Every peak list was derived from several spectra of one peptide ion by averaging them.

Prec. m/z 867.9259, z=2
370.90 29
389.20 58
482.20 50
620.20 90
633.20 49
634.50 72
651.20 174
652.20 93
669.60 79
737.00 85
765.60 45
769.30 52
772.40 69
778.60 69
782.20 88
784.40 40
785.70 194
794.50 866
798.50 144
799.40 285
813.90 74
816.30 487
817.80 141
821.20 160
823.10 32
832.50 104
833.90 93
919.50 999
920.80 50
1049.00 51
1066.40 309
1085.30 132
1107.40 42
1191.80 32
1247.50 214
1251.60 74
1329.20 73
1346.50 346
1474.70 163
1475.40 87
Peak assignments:
y3+ +QLE 389.20
y8+ 919.50
y9+ +F 1066.40
y11+ +GQ 1251.60
b8+ 816.30
b12+ 1247.50
b13+ +V 1346.50
b14+ +Q 1474.70
y5-H2O+ 633.20
b8-H2O+ 798.50
b8-NH3+ 799.40
y5+ or b7-H2O+ 651.20
Best hit: LNGAQGQFPGNYVQLE
ID confidence: confident
Mods: none
Molecular formula: C77H115N21O25
Share of listed intensity explained: 52%
Protein: Protein hob1 (hob1, O74352)
Taxon: Schizosaccharomyces pombe
Residues whose order the peaks leave open: L1-Q5, G6-Q7, P9-Y12, L15-E16

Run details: The sample was obtained from Schizosaccharomyces pombe. Fragmentation by CID. Low-resolution MS/MS; allow 0.5 m/z on fragment masses.